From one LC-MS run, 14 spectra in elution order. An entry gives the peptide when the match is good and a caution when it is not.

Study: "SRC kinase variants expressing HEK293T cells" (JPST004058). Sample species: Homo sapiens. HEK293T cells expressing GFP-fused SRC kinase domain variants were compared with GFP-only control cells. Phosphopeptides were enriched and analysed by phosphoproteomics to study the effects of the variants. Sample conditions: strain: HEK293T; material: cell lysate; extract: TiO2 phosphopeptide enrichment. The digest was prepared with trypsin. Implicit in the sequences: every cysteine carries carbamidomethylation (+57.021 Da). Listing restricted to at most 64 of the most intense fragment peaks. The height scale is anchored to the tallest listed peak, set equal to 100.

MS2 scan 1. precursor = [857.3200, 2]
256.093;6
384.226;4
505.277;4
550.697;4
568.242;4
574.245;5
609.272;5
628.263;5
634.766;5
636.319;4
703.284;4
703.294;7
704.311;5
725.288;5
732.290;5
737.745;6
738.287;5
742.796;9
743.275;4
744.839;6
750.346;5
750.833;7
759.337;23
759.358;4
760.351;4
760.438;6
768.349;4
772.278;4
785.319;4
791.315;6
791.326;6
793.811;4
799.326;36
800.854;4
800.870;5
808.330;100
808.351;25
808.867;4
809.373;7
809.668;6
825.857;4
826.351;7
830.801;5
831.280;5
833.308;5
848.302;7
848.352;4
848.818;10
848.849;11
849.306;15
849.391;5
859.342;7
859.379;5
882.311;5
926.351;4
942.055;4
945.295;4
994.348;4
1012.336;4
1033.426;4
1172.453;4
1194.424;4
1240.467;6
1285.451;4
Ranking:
#1 NDKSEEEQS(ph)SS(ph)SVK: 15%
#2 NDKSEEEQS(ph)SSS(ph)VK: 15%
#3 NDKSEEEQSS(ph)SS(ph)VK: 15%
#4 NDKSEEEQSSS(ph)S(ph)VK: 15%
Localization is not certain.
Fragment ions (top candidate):
808.330 prec-H3PO4 2+
848.818 prec-NH3 2+
742.796 y12 2+
848.302 prec-H2O 2+
703.294 b6
882.311 y7
574.245 b5

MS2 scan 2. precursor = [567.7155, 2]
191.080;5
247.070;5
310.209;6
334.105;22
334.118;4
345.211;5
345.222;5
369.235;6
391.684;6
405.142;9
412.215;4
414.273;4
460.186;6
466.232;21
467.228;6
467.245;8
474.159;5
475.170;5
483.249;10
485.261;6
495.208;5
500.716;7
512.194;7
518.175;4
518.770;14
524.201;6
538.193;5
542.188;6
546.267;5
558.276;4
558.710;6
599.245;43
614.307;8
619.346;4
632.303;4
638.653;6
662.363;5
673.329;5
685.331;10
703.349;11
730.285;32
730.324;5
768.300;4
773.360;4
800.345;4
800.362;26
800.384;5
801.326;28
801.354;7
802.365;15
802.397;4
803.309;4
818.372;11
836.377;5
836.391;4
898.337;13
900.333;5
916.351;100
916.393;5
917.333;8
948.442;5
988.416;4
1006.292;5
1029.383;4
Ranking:
#1 SMDAMSS(ph)PTK: 85%
#2 SMDAMS(ph)SPTK: 10%
Localization is not certain.
Fragment ions (top candidate):
916.351 y8
599.245 y5
730.285 y6
801.326 y7
334.105 b3
898.337 y8-H2O
703.349 y7-H3PO4
818.372 y8-H3PO4
405.142 b4
524.201 y9 2+
558.710 prec-H2O 2+
345.211 y3
518.175 b5-H2O
632.303 y6-H3PO4
1029.383 y9-H2O

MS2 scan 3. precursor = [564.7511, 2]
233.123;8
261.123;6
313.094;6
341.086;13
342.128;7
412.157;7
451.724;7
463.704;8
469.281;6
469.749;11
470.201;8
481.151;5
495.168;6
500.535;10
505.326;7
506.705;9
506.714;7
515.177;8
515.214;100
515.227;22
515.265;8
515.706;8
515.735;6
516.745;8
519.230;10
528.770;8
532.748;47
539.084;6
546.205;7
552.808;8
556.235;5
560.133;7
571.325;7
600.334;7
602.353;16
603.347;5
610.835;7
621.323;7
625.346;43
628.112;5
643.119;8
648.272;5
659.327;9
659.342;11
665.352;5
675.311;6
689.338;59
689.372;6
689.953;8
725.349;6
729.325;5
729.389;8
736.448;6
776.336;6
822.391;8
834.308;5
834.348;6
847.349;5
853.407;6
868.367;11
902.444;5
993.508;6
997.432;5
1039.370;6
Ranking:
#1 VPY(ph)PGM(ox)VNR: 90%
Fragment ions:
515.214 y8 2+
689.338 y6
532.748 prec-CH4SO 2+
625.346 y6-CH4SO
515.227 PGM(ox)VN internal
868.367 y7-CH4SO
506.705 y8-NH3 2+
412.157 a3
776.336 b7-CH4SO
556.235 prec-NH3 2+

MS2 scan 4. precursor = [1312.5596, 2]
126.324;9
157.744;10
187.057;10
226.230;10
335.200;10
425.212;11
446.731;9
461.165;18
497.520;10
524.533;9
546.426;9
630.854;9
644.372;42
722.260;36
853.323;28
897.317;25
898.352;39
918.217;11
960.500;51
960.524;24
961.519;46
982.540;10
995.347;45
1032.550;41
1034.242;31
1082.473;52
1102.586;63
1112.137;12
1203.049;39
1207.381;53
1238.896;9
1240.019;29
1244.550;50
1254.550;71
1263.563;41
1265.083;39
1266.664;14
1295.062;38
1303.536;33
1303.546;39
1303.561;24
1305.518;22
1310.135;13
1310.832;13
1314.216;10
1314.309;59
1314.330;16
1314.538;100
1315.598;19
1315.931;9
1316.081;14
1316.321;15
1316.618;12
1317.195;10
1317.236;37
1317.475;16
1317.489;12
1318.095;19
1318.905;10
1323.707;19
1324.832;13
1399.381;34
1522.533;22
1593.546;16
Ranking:
#1 MAEESSSSSSSSS(ph)PTAATSQQQQLK: 45%
#2 MAEESSSSSSSS(ph)SPTAATSQQQQLK: 15%
#3 MAEESSSSSSS(ph)SSPTAATSQQQQLK: 5%
#4 MAEESSSSS(ph)SSSSPTAATSQQQQLK: 5%
Localization is not certain.
Fragment ions (top candidate):
1102.586 y10
1082.473 y21 2+
960.500 y8
644.372 y5
1263.563 prec-H3PO4 2+
1303.546 prec-H2O 2+
722.260 b7
1522.533 b15
461.165 b4
1593.546 b16

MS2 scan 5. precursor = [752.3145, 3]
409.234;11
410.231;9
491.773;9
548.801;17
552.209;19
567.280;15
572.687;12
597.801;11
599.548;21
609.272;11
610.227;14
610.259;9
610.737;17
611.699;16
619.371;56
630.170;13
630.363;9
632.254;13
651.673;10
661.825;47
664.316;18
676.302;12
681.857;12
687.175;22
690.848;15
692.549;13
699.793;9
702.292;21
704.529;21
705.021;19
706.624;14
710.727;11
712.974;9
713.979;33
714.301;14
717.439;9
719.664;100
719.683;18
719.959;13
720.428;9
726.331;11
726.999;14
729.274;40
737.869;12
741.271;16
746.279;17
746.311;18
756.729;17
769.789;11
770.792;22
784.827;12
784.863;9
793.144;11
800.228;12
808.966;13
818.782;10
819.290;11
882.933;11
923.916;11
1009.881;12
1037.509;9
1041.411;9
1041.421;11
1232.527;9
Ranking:
#1 DDTSRY(ph)DERPGPS(ph)PLPHR: 30%
#2 DDTS(ph)RYDERPGPS(ph)PLPHR: 20%
#3 DDT(ph)SRYDERPGPS(ph)PLPHR: 5%
Localization is not certain.
Fragment ions (top candidate):
719.664 prec-H3PO4 3+
619.371 y5
661.825 y11 2+
713.979 y17 3+
746.311 prec-H2O 3+
819.290 b13 2+ isotope
409.234 y3
818.782 b13 2+
1037.509 y9

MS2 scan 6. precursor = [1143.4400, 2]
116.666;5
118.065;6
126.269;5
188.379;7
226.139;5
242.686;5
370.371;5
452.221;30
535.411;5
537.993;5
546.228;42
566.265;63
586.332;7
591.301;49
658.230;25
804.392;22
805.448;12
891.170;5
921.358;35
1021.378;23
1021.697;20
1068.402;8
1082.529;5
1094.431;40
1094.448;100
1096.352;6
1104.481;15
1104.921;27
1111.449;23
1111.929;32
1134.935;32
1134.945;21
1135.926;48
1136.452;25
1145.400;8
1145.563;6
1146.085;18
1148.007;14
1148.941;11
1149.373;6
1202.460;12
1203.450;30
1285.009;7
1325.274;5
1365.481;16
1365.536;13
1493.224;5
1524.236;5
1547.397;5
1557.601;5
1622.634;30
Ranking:
#1 NM(ox)GGPYGGGNYGPGGSGGS(ph)GGYGGR: 45%
#2 NM(ox)GGPYGGGNYGPGGS(ph)GGSGGYGGR: 15%
Localization is not certain.
Fragment ions (top candidate):
1094.448 prec-H3PO4 2+
566.265 y6
546.228 PYGGGN internal
921.358 b10
1134.935 prec-NH3 2+
1622.634 b19-H3PO4
452.221 y4
1104.481 y14-H3PO4
1365.536 y15
1202.460 y14

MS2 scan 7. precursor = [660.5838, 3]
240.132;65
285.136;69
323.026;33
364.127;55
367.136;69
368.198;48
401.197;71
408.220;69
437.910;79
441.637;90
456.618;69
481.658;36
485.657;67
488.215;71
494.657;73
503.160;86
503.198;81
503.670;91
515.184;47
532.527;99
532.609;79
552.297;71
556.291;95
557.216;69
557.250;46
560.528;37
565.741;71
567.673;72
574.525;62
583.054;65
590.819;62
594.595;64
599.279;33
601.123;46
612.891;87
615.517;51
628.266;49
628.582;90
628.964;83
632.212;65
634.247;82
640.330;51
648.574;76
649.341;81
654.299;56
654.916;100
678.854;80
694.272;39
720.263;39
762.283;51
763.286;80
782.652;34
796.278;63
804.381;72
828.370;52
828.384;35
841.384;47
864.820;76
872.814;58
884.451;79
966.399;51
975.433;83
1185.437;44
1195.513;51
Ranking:
#1 EDEEEDEEEEEQTDPK: 60%
Fragment ions:
654.916 prec-NH3 3+
503.160 b4
975.433 y8
488.215 y8 2+
632.212 b5
828.370 y7-H2O

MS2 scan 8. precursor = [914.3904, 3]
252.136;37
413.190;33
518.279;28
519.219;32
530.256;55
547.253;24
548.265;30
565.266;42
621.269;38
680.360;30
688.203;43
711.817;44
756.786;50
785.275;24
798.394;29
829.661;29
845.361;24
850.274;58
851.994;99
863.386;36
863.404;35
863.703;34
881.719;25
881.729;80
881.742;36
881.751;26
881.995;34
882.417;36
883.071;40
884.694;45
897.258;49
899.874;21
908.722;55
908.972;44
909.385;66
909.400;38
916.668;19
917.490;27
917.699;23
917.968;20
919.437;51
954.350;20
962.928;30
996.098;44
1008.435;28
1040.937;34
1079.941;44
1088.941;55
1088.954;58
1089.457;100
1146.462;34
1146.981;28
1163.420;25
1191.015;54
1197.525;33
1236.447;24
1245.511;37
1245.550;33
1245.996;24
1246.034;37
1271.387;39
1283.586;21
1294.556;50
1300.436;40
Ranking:
#1 GPPPTDPYGRPPPY(ph)DRGDY(ph)GPPGR: 30%
#2 GPPPTDPY(ph)GRPPPYDRGDY(ph)GPPGR: 25%
Localization is not certain.
Fragment ions (top candidate):
1089.457 y18 2+ isotope
881.729 prec-H3PO4 3+
1088.954 y18 2+
908.722 prec-NH3 3+
1079.941 y18-H2O 2+
565.266 b6
252.136 b3
1245.511 y21 2+
1146.462 y19 2+
519.219 y9-NH3 2+
1008.435 b18 2+
547.253 b6-H2O

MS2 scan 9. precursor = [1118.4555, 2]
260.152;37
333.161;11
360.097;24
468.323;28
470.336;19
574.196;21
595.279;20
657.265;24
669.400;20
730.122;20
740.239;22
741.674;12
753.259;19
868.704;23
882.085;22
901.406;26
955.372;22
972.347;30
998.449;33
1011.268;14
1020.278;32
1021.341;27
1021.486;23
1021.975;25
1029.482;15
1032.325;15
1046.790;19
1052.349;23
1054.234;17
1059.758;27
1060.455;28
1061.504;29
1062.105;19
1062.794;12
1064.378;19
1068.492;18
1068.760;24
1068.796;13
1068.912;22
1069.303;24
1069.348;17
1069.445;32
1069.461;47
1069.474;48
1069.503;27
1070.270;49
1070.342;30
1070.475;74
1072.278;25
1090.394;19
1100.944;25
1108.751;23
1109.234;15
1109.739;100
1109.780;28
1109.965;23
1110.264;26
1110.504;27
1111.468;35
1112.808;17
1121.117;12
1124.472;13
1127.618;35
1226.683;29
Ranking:
#1 S(ph)QSESS(ph)DEVTELDLSHGKK: 25%
#2 S(ph)QS(ph)ESSDEVTELDLSHGKK: 20%
#3 S(ph)QSES(ph)SDEVTELDLSHGKK: 15%
Localization is not certain.
Fragment ions (top candidate):
1069.474 prec-H3PO4 2+
1127.618 y10
972.347 b17-H2O 2+
1226.683 y11
1109.965 prec-NH3 2+
669.400 y6

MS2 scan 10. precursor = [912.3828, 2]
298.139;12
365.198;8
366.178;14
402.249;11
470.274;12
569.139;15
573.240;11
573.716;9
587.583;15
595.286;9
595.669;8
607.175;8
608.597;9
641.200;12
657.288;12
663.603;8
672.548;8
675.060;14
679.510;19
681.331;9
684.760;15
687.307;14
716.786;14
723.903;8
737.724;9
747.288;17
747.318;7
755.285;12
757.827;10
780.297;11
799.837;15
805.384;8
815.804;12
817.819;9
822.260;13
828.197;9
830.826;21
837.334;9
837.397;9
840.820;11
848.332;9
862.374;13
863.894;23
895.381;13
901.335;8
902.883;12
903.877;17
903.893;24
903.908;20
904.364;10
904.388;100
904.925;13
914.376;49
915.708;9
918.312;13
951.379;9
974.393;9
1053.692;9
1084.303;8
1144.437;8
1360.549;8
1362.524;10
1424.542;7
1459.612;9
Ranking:
#1 GREDESYNIS(ph)EVMSK: 45%
#2 GREDESYNISEVMS(ph)K: 10%
Localization is not certain.
Fragment ions (top candidate):
830.826 b14-NH3 2+
903.877 prec-NH3 2+
837.334 b7
951.379 b8

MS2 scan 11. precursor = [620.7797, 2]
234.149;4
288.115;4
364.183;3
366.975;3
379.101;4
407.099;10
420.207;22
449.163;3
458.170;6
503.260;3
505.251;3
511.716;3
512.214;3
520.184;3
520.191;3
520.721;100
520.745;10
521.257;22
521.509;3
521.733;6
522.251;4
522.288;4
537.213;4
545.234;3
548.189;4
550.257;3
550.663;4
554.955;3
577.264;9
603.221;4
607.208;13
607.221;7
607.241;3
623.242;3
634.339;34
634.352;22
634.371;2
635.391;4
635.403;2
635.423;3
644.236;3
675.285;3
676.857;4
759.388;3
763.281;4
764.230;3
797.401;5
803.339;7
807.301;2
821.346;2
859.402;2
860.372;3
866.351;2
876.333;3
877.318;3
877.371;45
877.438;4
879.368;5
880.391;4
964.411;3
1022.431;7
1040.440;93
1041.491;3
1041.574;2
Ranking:
#1 SIYY(ph)ITGESK: 99%
Fragment ions:
520.721 y8 2+
1040.440 y8
877.371 y7
634.339 y6
521.257 y5
420.207 y4
407.099 YY(ph) internal
577.264 y9 2+
803.339 b6-H2O
1022.431 y8-H2O
607.221 b4
458.170 Y(ph)IT internal
234.149 y2
512.214 y8-NH3 2+
860.372 b7-H2O
520.184 IYY(ph) internal
511.716 y8-H2O 2+
364.183 b3
821.346 b6

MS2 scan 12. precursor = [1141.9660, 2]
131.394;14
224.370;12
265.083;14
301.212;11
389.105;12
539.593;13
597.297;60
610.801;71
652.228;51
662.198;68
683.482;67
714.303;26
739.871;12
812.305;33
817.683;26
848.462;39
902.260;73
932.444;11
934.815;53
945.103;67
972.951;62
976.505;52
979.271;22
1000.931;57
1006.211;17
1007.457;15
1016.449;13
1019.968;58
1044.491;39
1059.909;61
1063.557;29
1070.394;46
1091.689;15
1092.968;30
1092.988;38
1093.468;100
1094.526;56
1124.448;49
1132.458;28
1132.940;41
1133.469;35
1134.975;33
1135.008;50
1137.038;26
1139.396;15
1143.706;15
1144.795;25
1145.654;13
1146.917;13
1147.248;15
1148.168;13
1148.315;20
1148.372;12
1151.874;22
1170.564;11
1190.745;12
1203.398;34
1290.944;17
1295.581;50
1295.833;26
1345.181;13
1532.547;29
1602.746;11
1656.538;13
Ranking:
#1 S(ph)KSQDADS(ph)PGSSGAPENLTFK: 75%
#2 S(ph)KSQDADSPGS(ph)SGAPENLTFK: 10%
Localization is not certain.
Fragment ions (top candidate):
1059.909 b20-H2O 2+
976.505 y9
848.462 y7
1133.469 prec-NH3 2+
812.305 b7
1092.968 prec-H3PO4 2+
1063.557 y10
1532.547 b15
714.303 b7-H3PO4
979.271 b8

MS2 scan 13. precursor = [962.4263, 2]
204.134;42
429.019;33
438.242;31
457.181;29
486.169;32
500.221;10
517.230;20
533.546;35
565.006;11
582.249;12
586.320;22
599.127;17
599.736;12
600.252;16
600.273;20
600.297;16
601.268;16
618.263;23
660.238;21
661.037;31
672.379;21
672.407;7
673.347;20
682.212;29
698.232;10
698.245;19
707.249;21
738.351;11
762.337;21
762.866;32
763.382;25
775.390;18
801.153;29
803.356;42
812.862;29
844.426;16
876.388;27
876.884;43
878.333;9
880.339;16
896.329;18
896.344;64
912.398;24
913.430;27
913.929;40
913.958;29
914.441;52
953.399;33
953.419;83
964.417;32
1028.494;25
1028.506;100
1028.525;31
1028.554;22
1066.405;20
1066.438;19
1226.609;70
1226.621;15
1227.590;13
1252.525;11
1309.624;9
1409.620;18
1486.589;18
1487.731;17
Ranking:
#1 TAESQT(ph)PTPSATSFFSGK: 80%
#2 TAES(ph)QTPTPSATSFFSGK: 15%
Localization is not certain.
Fragment ions (top candidate):
1028.506 y10
953.419 prec-H2O 2+
1226.609 y12
896.344 b8
914.441 y9-NH3
876.884 y16 2+ isotope
204.134 y2
803.356 y15-NH3 2+
913.929 prec-H3PO4 2+ isotope
762.866 y15-H3PO4 2+
438.242 y4
876.388 y16 2+
913.430 prec-H3PO4 2+
517.230 b5
600.273 b6-H3PO4
698.245 b6
1486.589 b14
844.426 y8
1252.525 b12
878.333 b8-H2O
1309.624 y13-H3PO4

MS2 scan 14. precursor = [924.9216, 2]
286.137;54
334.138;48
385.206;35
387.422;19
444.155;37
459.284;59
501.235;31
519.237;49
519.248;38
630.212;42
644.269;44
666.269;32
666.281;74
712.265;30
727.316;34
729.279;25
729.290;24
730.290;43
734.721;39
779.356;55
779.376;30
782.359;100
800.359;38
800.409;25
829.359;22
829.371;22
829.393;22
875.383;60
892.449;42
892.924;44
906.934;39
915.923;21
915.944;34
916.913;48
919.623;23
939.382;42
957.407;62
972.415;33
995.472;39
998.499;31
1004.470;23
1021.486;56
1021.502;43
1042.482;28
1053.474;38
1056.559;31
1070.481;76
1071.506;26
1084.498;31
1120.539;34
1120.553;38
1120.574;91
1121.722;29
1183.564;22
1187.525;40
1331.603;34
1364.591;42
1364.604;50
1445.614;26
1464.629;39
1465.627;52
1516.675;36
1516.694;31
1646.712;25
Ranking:
#1 VGEVTY(ph)VELLM(ox)DAEGK: 98%
Fragment ions:
782.359 y13 2+
1070.481 b9
666.281 y6
957.407 b8
875.383 y15 2+
1021.486 y9
779.356 y7
286.137 b3
1465.627 y12 isotope
519.237 y5
892.924 prec-CH4SO 2+
892.449 y8
939.382 b8-H2O
1464.629 y12
1120.553 y10
444.155 VTY(ph) internal
1516.675 b13
385.206 b4
1056.559 y10-CH4SO
501.235 y5-H2O
1042.482 a9
1445.614 b12
729.290 b6
1004.470 y9-NH3
1183.564 b10
915.923 prec-H2O 2+